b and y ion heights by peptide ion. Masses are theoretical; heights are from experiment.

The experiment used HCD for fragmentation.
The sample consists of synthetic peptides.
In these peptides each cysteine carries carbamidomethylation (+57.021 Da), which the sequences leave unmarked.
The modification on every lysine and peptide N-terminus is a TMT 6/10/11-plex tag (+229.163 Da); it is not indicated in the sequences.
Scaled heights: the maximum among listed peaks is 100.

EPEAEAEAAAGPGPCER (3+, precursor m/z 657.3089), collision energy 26
175.12 -- 4.7 "y1" / 281.13 -- 1.2 "y4++" / 358.16 -- 45.3 "y6++" / 359.21 -- 3.5 "b1" / 386.67 -- 19.8 "y7++" /
422.19 -- 5.8 "y8++" / 457.71 -- 2.3 "y9++" / 493.23 -- 100.0 "y10++" / 561.24 -- 9.3 "y4" / 585.31 -- 5.8 "b3" /
618.27 -- 7.0 "y5" / 656.35 -- 11.6 "b4" / 715.32 -- 84.9 "y6" / 772.34 -- 89.6 "y7" / 785.39 -- 31.4 "b5" /
843.38 -- 38.4 "y8" / 856.42 -- 18.6 "b6" / 914.41 -- 18.6 "y9" / 985.47 -- 18.6 "b7" / 1056.50 -- 7.0 "b8" /
1114.49 -- 2.3 "y11" / 1127.54 -- 5.8 "b9" / 1198.58 -- 3.5 "b10" / 1255.60 -- 5.8 "b11"

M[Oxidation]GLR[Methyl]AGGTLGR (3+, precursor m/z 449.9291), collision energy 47
175.12 -- 100.0 "y1" / 232.14 -- 34.0 "y2" / 345.22 -- 33.0 "y3" / 377.21 -- 8.0 "b1" / 401.24 -- 17.0 "y8++" /
434.23 -- 19.0 "b2" / 446.27 -- 15.0 "y4" / 457.78 -- 8.0 "y9++" / 486.29 -- 65.0 "y10++" / 503.29 -- 31.0 "y5" /
560.32 -- 85.0 "y6" / 631.35 -- 85.0 "y7" / 801.47 -- 4.0 "y8"

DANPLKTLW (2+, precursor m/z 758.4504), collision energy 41
205.10 -- 4.0 "y1" / 318.18 -- 2.0 "y2" / 345.20 -- 78.0 "b1" / 416.23 -- 34.0 "b2" / 530.28 -- 100.0 "b3" /
549.34 -- 46.0 "b6++" / 599.86 -- 32.0 "b7++" / 627.33 -- 34.0 "b4" / 656.41 -- 8.0 "b8++" / 740.41 -- 36.0 "b5" /
776.49 -- 19.0 "y4" / 889.57 -- 6.0 "y5" / 986.62 -- 35.0 "y6" / 1100.67 -- 5.0 "y7" / 1171.70 -- 7.0 "y8"

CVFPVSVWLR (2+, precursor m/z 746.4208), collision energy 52
175.12 -- 49.0 "y1" / 288.20 -- 7.0 "y2" / 390.20 -- 100.0 "b1" / 474.28 -- 5.0 "y3" / 489.27 -- 56.0 "b2" /
573.35 -- 2.0 "y4" / 636.34 -- 52.0 "b3" / 660.38 -- 3.0 "y5" / 733.39 -- 2.0 "b4" / 832.46 -- 4.0 "b5" /
856.50 -- 2.0 "y7" / 919.49 -- 3.0 "b6" / 1003.57 -- 1.0 "y8"

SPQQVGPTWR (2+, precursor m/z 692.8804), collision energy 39
175.12 -- 63.4 "y1" / 317.20 -- 100.0 "b1" / 361.20 -- 14.1 "y2" / 462.25 -- 1.4 "y3" / 534.78 -- 4.2 "y9++" /
542.31 -- 19.7 "b3" / 559.30 -- 8.5 "y4" / 616.32 -- 28.2 "y5" / 670.37 -- 43.7 "b4" / 715.39 -- 12.7 "y6" /
769.44 -- 22.5 "b5" / 826.46 -- 19.7 "b6" / 843.45 -- 11.3 "y7" / 971.51 -- 4.2 "y8" / 1024.56 -- 8.5 "b8" /
1068.56 -- 46.5 "y9"

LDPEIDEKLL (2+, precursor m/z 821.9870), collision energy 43
343.25 -- 23.0 "b1" / 458.28 -- 100.0 "b2" / 555.33 -- 1.0 "b3" / 602.44 -- 9.0 "y3" / 684.38 -- 11.0 "b4" /
699.90 -- 3.0 "b8++" / 731.49 -- 12.0 "y4" / 797.46 -- 3.0 "b5" / 846.51 -- 6.0 "y5" / 912.49 -- 7.0 "b6" /
959.60 -- 2.0 "y6" / 1041.53 -- 3.0 "b7" / 1185.69 -- 9.0 "y8" / 1300.72 -- 1.0 "y9"

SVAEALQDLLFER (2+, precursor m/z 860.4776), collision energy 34
175.12 -- 49.0 "y1" / 304.16 -- 6.0 "y2" / 317.20 -- 45.0 "b1" / 416.27 -- 39.0 "b2" / 451.23 -- 8.0 "y3" /
487.31 -- 25.0 "b3" / 564.31 -- 5.0 "y4" / 616.35 -- 46.0 "b4" / 677.40 -- 100.0 "y5" / 687.39 -- 43.0 "b5" /
792.43 -- 10.0 "y6" / 800.47 -- 36.0 "b6" / 920.48 -- 12.0 "y7" / 928.53 -- 10.0 "b7" / 1033.57 -- 14.0 "y8" /
1043.56 -- 76.0 "b8" / 1104.60 -- 31.0 "y9" / 1156.64 -- 17.0 "b9" / 1233.65 -- 20.0 "y10" / 1269.73 -- 14.0 "b10" /
1304.68 -- 30.0 "y11" / 1403.75 -- 19.0 "y12" / 1416.79 -- 5.0 "b11" / 1545.84 -- 8.0 "b12"